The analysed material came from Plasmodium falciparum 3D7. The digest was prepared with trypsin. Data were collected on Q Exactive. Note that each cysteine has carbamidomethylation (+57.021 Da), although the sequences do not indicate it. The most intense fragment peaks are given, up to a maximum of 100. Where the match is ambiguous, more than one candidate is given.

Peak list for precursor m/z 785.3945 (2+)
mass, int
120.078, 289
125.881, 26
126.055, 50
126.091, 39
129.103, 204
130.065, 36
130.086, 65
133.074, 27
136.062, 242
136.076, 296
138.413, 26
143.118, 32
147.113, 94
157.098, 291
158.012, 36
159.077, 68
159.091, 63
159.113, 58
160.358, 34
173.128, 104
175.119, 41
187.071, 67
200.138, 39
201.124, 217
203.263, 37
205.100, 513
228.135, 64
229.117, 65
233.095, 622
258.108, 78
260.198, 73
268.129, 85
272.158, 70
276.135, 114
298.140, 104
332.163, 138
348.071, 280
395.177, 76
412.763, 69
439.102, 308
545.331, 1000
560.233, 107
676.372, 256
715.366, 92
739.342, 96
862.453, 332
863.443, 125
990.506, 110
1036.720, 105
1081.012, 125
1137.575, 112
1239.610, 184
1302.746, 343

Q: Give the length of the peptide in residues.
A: Residue count: 13.

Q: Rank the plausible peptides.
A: {"TMVTFQWMPSTIK": "confident"}

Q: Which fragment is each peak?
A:
mz,ion
129.103,y1-H2O
130.086,y1-NH3
147.113,y1
159.091,imm W
173.128,internal-VT-CO
201.124,internal-VT
205.100,a2
233.095,b2
260.198,y2
276.135,internal-FQ
332.163,b3
545.331,y5
676.372,y6
862.453,y7
990.506,y8
1137.575,y9

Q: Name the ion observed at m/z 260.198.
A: Identity of m/z 260.198: y2 - the last 2 residues (IK), charge 1+.

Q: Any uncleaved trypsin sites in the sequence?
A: It has none.